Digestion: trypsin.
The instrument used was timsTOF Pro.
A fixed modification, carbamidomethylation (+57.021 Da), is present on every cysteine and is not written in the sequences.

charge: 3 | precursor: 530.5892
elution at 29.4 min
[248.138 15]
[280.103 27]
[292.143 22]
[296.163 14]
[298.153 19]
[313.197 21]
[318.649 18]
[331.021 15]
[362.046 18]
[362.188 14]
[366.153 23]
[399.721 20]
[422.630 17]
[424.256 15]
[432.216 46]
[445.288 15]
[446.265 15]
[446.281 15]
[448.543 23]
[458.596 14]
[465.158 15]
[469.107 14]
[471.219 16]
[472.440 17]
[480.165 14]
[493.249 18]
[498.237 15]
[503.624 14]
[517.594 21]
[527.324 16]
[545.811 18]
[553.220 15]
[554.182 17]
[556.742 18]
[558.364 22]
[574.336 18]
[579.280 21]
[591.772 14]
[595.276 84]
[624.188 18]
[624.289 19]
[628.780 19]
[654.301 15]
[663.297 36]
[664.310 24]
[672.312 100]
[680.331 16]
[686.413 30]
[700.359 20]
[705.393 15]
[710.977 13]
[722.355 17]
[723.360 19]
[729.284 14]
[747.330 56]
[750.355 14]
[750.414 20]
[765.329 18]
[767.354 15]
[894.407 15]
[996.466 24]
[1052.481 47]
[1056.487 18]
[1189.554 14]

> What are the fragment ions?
{"b6²⁺": 298.15, "y4": 432.22, "y13³⁺": 448.54, "y9²⁺": 498.24, "y5": 579.28, "y11²⁺": 595.28, "y6-NH3": 663.30, "y13²⁺": 672.31, "y6": 680.33, "y7-NH3": 750.36, "y7": 767.35, "y10": 1052.48, "y11": 1189.55}

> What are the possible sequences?
1) FVPGHGPMSTFGAER, secure